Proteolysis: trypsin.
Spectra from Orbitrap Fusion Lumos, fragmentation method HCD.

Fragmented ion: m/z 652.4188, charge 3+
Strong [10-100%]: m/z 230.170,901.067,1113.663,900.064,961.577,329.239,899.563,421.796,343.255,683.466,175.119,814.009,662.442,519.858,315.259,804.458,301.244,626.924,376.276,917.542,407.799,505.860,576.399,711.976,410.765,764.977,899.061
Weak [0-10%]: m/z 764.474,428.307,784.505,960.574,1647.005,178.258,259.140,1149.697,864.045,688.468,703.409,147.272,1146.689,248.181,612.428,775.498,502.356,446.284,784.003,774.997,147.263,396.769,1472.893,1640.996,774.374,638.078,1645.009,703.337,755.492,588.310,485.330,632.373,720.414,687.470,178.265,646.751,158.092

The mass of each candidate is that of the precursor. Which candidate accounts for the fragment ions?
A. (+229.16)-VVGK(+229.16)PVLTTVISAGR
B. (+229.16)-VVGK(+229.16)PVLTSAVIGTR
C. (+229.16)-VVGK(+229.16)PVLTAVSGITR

Answer: C
Per candidate, the matched b and y ions number 14 for A, 15 for B and 19 for C.

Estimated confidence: firm
Peaks accounted for: y1-NH3 at 158.092; y1 at 175.119; intact tag at 230.170; y2-NH3 at 259.140; a1 at 301.244; b1 at 329.239; b4(2+) at 421.796; b2 at 428.307; b3 at 485.330; b6(2+) at 519.858; b7(2+) at 576.399; b8(2+) at 626.924; y6 at 632.373; b9(2+) at 662.442; y7 at 703.409; b10(2+) at 711.976; b11(2+) at 755.492; y13(2+) at 764.474; y13(2+) 13C at 764.977; b12-H2O(2+) at 774.997; b12-H2O(2+) 13C at 775.498; b12(2+) at 784.003; b12(2+) 13C at 784.505; y8 at 804.458; y14(2+) at 814.009; y9 at 917.542; y11 at 1113.663